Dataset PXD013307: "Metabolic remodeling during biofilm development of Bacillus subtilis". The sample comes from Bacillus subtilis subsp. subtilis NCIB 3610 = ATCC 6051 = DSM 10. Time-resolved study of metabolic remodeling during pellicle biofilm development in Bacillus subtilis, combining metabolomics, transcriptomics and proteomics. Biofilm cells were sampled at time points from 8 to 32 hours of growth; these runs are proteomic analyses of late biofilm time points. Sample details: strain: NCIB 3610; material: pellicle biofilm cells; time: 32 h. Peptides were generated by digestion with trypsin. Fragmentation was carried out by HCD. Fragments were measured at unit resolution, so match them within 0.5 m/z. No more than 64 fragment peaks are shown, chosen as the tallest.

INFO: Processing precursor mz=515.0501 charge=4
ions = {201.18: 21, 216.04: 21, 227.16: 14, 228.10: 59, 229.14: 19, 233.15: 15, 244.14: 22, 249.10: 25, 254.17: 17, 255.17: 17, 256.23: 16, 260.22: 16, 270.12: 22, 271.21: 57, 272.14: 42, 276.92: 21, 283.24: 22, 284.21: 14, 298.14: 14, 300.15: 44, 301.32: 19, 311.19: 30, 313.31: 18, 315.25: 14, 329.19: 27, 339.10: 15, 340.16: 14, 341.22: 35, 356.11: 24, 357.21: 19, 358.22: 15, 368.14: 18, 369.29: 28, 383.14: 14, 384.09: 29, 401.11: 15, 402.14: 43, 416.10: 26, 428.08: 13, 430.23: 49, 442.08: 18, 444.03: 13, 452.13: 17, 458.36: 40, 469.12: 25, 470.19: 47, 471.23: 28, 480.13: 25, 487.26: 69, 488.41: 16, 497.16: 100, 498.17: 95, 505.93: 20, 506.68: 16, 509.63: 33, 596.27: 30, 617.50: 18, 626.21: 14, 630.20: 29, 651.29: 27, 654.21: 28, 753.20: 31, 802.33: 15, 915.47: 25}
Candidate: LIRDGVVIFEGEVDVLKR - 99%
Modifications: none
Formula: C93H157N25O27
Mass error: +1.6 ppm
Bond coverage: 7 of 17
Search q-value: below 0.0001
Organism: Bacillus subtilis
Observed mass: 2056.171 Da
Interpreted peaks:
  383.14 b3
  416.10 y3
  458.36 y8^2+
  470.19 a4
  480.13 b4-H2O
  497.16 y4-H2O
  596.27 y10^2+
  626.21 a6
  630.20 y5
  654.21 b6
  753.20 b7
  915.47 y8